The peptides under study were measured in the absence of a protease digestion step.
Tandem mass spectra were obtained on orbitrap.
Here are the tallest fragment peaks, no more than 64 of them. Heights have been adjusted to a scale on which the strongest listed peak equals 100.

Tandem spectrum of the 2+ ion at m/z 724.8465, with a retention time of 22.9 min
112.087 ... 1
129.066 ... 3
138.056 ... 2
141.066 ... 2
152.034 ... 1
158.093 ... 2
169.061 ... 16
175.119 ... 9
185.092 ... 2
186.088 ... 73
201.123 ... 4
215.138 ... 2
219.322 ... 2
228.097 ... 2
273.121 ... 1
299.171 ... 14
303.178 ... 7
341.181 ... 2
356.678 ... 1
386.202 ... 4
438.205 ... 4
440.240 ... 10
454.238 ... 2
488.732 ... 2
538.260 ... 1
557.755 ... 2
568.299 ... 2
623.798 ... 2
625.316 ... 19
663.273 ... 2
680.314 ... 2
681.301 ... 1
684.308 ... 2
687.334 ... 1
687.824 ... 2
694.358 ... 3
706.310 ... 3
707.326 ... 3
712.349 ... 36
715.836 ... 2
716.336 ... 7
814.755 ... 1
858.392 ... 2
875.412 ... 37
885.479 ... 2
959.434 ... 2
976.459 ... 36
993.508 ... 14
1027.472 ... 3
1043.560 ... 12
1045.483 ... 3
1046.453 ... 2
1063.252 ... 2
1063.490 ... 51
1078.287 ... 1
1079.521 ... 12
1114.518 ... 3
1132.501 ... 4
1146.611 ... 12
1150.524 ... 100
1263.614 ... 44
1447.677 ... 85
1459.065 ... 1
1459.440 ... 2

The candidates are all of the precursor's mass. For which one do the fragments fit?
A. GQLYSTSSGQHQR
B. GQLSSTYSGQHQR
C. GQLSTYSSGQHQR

B
b and y ions that find a matching peak: 11 for A, 17 for B and 13 for C.

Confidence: secure, 99%
Peak labels: 175.119 [y1]; 303.178 [y2]; 440.240 [y3]; 568.299 [y4]; 625.316 [y5]; 712.349 [y6]; 356.678 [y6²⁺]; 875.412 [y7]; 438.205 [y7²⁺]; 976.459 [y8]; 488.732 [y8²⁺]; 1063.490 [y9]; 1150.524 [y10]; 1263.614 [y11]; 186.088 [b2]; 299.171 [b3]; 386.202 [b4]; 858.392 [y7-NH3]; 959.434 [y8-NH3]; 1045.483 [y9-H2O]; 623.798 [y11-NH3²⁺]; 687.334 [y12-H2O²⁺]; 687.824 [y12-NH3²⁺]; 169.061 [b2-NH3]; 158.093 [a2]; 715.836 [prec-H2O²⁺]; 716.336 [prec-NH3²⁺]; 201.123 [LS internal]; 273.121 [SGQ internal]; 112.087 [imm(R-NH3)]